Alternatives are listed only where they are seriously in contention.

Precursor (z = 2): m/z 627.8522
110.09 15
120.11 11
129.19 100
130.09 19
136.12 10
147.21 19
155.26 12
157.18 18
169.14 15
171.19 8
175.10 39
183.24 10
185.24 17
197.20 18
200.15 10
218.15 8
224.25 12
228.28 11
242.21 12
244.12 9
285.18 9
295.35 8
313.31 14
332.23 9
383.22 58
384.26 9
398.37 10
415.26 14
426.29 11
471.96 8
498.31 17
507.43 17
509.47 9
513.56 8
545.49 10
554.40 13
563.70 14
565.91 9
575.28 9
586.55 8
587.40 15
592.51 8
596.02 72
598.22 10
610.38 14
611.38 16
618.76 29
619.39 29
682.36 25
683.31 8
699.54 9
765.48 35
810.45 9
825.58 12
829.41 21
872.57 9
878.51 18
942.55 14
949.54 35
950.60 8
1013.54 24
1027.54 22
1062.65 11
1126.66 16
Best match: KLALM[Oxidation]ALDHAR
P(correct): 99%
Other candidates: none in contention
Formula: C54H95N17O15S; Mass error: -1.3 ppm; Cleavages seen: 9 of 10; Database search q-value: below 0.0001; Neutral mass: 1253.690 Da; Order taken from the database: H9-A10
Labelled peaks: {"imm. H": 110.09, "y1": 175.10, "b2-H2O": 224.25, "b2": 242.21, "a3": 285.18, "b3": 313.31, "y3": 383.22, "y3 isotope": 384.26, "a4": 398.37, "y7++": 415.26, "b4": 426.29, "y8++": 471.96, "y4": 498.31, "y9++": 507.43, "y5": 611.38, "precursor-H2O++": 618.76, "y6": 682.36, "y6 isotope": 683.31, "y7": 829.41, "b8": 872.57, "y8": 942.55, "y9": 1013.54, "b10-H2O": 1062.65, "y10": 1126.66}

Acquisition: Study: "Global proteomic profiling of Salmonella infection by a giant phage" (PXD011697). Experimental condition: organism: Salmonella enterica serovar Typhimurium; material: cells; medium: M9CA medium with glucose. For digestion, trypsin was used. Measured on Orbitrap Fusion Lumos. Low-resolution MS/MS; allow 0.5 m/z on fragment masses.